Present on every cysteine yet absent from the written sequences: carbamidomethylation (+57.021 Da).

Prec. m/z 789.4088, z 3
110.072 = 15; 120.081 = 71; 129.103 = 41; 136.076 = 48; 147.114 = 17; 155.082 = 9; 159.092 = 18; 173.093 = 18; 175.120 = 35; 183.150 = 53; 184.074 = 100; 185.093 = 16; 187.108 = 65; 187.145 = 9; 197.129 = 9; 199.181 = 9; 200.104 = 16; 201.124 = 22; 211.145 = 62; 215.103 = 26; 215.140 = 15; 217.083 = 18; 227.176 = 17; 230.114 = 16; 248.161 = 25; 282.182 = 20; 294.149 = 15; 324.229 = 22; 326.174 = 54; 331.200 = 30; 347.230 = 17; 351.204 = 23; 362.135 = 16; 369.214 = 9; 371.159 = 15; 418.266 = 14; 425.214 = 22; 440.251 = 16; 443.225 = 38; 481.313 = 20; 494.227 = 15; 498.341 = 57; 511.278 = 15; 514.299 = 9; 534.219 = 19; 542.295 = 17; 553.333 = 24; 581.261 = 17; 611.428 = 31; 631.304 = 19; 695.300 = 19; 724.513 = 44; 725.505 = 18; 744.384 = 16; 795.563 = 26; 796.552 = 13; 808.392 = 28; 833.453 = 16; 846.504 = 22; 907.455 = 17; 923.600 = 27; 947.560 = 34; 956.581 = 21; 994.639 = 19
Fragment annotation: y1 +K at 147.114; y2 +M[+15.9949] at 294.149; y4 +AE at 494.227; y5 +S at 581.261; y6 +N at 695.300; y7 +L at 808.392; y8 +V at 907.455; b2 +AT at 173.093; y1-H2O at 129.103; y6-CH4SO at 631.304; b2-H2O at 155.082; b4-H2O at 371.159; b5-H2O at 534.219; Y immonium at 136.076
Proposed peptides:
1) ATDTYIPLASALLEVLNSAEM[+15.9949]K - fairly high
Cleavages seen: 8 of 21; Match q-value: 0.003; Protein match: Ribosome assembly protein Noc2 (NCU02066, Q7SEZ7); Protein positions: 551-572; Observed mass: 2365.205 Da

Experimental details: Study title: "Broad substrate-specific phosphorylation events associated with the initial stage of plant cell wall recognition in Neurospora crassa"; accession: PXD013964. Sample: Neurospora crassa. The sample: strain: FGSC 2489; genotype: wild type; medium: Vogel's salts, pre-grown on 2% sucrose; treatment: D-xylose; dose: 2 mM; time: 2 minute. Digestion protease: trypsin. Instrument for these spectra: Q Exactive.